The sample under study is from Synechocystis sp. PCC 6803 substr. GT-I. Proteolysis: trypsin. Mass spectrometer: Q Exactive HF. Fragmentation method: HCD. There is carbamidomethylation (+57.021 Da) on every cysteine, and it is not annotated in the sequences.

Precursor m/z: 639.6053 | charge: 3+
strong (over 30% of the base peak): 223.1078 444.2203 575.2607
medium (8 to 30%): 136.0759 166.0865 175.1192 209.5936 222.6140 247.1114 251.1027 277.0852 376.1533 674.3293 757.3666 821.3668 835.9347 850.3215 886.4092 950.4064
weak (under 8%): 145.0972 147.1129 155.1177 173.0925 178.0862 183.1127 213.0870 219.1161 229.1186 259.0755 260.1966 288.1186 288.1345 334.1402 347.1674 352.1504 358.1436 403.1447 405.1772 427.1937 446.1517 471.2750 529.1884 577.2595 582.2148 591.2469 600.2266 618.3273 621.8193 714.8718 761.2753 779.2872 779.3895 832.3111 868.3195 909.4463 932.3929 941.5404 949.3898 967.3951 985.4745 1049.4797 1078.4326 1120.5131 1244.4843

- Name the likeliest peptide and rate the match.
  SYTADDGSAVEM(+15.99)VMPGDR - 99%

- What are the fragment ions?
  136.0759 [Imm-Y]; 145.0972 [internal-TA-CO]; 173.0925 [internal-TA]; 175.1192 [y1]; 219.1161 [internal-M(+15.99)V-CO]; 222.6140 [y4++]; 223.1078 [a2]; 229.1186 [internal-VE]; 247.1114 [internal-M(+15.99)V]; 251.1027 [b2]; 259.0755 [internal-EM(+15.99)-H2O]; 277.0852 [internal-EM(+15.99)]; 288.1186 [internal-TAD]; 288.1345 [y5++]; 334.1402 [b3-H2O]; 347.1674 [y3]; 352.1504 [b3]; 358.1436 [internal-VEM(+15.99)-H2O]; 376.1533 [internal-VEM(+15.99)]; 403.1447 [internal-TADD]; 405.1772 [b4-H2O]; 427.1937 [y4-NH3]; 444.2203 [y4]; 575.2607 [y5]; 674.3293 [y6]; 757.3666 [y7-CH4SO]; 779.2872 [b8-H2O]; 821.3668 [y7]; 850.3215 [b9-H2O]; 886.4092 [y8-CH4SO]; 932.3929 [y8-H2O]; 949.3898 [b10-H2O]; 950.4064 [y8]; 967.3951 [b10]; 985.4745 [y9-CH4SO]; 1049.4797 [y9]; 1078.4326 [b11-H2O]; 1120.5131 [y10]

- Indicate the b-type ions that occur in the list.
  b2, b3 and b10.

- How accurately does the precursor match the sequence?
  Calc. m/z 639.6049, error +0.7 ppm.

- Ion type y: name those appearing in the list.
  y1, y3, y4, y5, y6, y7, y8, y9 and y10.

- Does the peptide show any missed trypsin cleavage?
  No missed cleavages.